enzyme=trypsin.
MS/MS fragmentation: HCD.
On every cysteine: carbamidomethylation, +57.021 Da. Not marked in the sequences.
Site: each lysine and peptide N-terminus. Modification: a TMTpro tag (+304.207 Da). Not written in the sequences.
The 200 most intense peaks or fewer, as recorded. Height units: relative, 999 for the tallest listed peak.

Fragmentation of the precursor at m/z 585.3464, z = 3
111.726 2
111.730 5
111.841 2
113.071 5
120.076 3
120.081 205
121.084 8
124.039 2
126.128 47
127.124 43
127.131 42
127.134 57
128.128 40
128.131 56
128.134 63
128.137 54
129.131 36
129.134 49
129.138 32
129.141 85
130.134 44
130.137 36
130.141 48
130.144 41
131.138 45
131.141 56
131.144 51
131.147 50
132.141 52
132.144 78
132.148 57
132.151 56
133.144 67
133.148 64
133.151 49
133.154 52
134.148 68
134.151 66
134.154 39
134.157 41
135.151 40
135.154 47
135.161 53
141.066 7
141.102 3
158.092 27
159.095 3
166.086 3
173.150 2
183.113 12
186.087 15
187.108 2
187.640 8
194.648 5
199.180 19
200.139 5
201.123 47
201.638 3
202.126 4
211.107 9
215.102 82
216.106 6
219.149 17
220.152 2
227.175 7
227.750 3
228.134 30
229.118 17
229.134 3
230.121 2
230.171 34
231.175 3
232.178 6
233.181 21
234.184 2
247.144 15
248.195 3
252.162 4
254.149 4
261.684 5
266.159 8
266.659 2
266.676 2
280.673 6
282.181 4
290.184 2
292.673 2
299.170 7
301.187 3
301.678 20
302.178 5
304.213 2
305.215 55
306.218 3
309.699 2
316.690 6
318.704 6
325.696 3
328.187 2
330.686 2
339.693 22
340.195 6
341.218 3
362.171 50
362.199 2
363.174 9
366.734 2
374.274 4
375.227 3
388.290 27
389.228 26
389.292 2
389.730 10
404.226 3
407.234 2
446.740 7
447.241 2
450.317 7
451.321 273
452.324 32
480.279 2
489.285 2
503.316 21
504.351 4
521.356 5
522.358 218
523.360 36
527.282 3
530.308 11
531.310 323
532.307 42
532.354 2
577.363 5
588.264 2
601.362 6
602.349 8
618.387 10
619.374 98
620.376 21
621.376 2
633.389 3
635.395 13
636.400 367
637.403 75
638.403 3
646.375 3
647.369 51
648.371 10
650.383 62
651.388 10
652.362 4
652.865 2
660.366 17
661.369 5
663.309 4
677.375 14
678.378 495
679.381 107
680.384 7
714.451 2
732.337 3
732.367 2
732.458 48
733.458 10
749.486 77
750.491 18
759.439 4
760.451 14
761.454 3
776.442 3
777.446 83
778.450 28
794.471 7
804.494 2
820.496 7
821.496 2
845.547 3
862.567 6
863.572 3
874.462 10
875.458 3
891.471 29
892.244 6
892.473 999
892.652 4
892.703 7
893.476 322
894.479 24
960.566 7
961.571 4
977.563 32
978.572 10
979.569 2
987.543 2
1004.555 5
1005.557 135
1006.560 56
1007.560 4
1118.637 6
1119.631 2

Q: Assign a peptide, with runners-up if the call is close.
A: PEFVDIINAK
Confidence in the match: fairly high

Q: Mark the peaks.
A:
* 892.473 = b5
* 678.378 = b3
* 636.400 = y3
* 531.310 = b2
* 893.476 = b5 iso1
* 451.321 = y1
* 522.358 = y2
* 120.081 = imm. F
* 1005.557 = b6
* 679.381 = b3 iso1
* 619.374 = y3-NH3
* 129.141 = reporter ion
* 777.446 = b4
* 215.102 = internal VD
* 132.144 = reporter ion
* 749.486 = y4
* 637.403 = y3 iso1
* 134.148 = reporter ion
* 133.144 = reporter ion
* 134.151 = reporter ion
* 133.148 = reporter ion
* 128.134 = reporter ion
* 650.383 = a3
* 132.148 = reporter ion
* 127.134 = reporter ion
* 128.131 = reporter ion
* 1006.560 = b6 iso1
* 132.151 = reporter ion
* 131.141 = reporter ion
* 305.215 = whole tag
* 128.137 = reporter ion
* 135.161 = reporter ion
* 133.154 = reporter ion
* 132.141 = reporter ion
* 131.144 = reporter ion
* 131.147 = reporter ion
* 362.171 = internal FVD
* 129.134 = reporter ion
* 133.151 = reporter ion
* 732.458 = y4-NH3
* 130.141 = reporter ion
* 135.154 = reporter ion
* 126.128 = reporter ion
* 201.123 = internal DI-CO
* 131.138 = reporter ion
* 130.134 = reporter ion
* 127.124 = reporter ion
* 127.131 = reporter ion
* 134.157 = reporter ion
* 130.144 = reporter ion
* 128.128 = reporter ion
* 135.151 = reporter ion
* 134.154 = reporter ion
* 523.360 = y2 iso1
* 130.137 = reporter ion
* 129.131 = reporter ion
* 977.563 = a6
* 129.138 = reporter ion
* 452.324 = y1 iso1
* 228.134 = internal IN
* 778.450 = b4 iso1
* 158.092 = internal NA-CO
* 894.479 = b5 iso2
* 620.376 = y3-NH3 iso1
* 503.316 = a2
* 199.180 = internal II-CO
* 750.491 = y4 iso1
* 219.149 = internal FV-CO
* 660.366 = b3-H2O
* 229.118 = internal DI
* 247.144 = internal FV
* 186.087 = internal NA
* 978.572 = a6 iso1
* 651.388 = a3 iso1
* 733.458 = y4-NH3 iso1
* 874.462 = b5-H2O
* 618.387 = y3-H2O
* 363.174 = internal FVD iso1
* 121.084 = imm. F iso1
* 680.384 = b3 iso2
* 960.566 = y6-NH3
* 299.170 = internal INA
* 227.175 = internal II
* 216.106 = internal VD iso1
* 318.704 = y3++
* 1118.637 = b7
* 862.567 = y5
* 261.684 = y2++
* 200.139 = internal IN-CO
* 661.369 = b3-H2O iso1
* 961.571 = y6-NH3 iso1
* 1007.560 = b6 iso2
* 202.126 = internal DI-CO iso1
* 374.274 = a1
* 759.439 = b4-H2O
* 306.218 = whole tag iso1
* 341.218 = internal IIN
* 863.572 = y5 iso1
* 875.458 = b5-H2O iso1
* 845.547 = y5-NH3
* 638.403 = y3 iso2
* 159.095 = internal NA-CO iso1
* 979.569 = a6 iso2
* 366.734 = y4-NH3++
* 187.108 = internal VD-CO
* 328.187 = internal VDI
* 987.543 = b6-H2O
* 621.376 = y3-NH3 iso2
* 1119.631 = b7 iso1
* 230.121 = internal DI iso1
* 220.152 = internal FV-CO iso1